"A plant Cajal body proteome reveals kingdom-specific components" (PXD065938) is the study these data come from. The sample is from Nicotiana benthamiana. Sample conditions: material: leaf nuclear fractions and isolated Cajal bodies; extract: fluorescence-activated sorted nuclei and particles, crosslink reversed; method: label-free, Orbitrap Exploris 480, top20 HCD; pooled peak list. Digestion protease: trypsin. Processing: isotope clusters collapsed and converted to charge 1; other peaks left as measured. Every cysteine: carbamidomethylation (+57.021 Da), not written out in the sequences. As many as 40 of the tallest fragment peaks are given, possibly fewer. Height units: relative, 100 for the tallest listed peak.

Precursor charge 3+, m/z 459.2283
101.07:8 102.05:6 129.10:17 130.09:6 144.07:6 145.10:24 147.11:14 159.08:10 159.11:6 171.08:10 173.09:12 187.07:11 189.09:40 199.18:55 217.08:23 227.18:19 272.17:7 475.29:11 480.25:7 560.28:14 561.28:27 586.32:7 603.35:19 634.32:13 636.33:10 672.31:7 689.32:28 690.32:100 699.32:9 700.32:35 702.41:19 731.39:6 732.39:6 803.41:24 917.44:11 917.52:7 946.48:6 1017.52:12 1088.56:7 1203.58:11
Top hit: TADAADEQALKDK
Probability correct: 0.99
PTMs: none; Mass error: +0.3 ppm; Cleavages seen: 6 of 12
Fragment assignments:
m/z 147.11: y1 +K
m/z 702.41: y6
m/z 946.48: y8 +DE
m/z 1017.52: y9 +A
m/z 1088.56: y10 +A
m/z 1203.58: y11 +D
m/z 173.09: b2 +TA
m/z 129.10: y1-H2O
m/z 130.09: y1-NH3
m/z 145.10: a2
m/z 101.07: imm(Q)
m/z 102.05: imm(E)